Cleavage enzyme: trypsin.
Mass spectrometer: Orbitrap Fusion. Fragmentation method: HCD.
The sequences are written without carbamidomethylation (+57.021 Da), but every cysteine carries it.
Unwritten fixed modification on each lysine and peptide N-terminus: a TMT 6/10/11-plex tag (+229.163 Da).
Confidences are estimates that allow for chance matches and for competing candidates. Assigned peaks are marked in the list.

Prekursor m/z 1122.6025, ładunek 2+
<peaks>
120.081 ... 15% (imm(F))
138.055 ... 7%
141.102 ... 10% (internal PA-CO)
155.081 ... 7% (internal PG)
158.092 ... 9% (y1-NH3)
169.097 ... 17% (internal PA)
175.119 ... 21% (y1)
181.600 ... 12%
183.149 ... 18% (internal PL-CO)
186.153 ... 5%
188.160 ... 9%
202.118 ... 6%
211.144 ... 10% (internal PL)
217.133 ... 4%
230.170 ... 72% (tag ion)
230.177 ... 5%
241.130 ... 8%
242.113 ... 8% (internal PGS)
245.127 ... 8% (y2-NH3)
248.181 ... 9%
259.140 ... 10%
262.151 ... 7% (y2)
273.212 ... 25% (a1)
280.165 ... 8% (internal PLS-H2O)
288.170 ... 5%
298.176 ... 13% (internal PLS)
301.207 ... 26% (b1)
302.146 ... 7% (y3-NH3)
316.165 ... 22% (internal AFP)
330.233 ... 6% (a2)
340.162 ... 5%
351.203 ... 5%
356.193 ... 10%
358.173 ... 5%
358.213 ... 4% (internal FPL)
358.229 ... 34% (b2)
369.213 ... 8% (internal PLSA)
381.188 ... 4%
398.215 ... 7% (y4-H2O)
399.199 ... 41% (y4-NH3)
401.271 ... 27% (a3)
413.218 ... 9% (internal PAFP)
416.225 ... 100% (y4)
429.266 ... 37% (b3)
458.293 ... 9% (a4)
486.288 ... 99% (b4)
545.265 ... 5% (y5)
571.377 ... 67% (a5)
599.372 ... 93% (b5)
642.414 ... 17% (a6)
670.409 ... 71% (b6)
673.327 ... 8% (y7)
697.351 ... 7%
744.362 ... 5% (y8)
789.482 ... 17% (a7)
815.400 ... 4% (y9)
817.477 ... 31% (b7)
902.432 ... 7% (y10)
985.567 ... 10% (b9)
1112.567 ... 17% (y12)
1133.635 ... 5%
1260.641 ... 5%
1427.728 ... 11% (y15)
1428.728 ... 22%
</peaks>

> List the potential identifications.
AGAGLAFPAFPLSAAGAEPGSR (almost certain, 99%)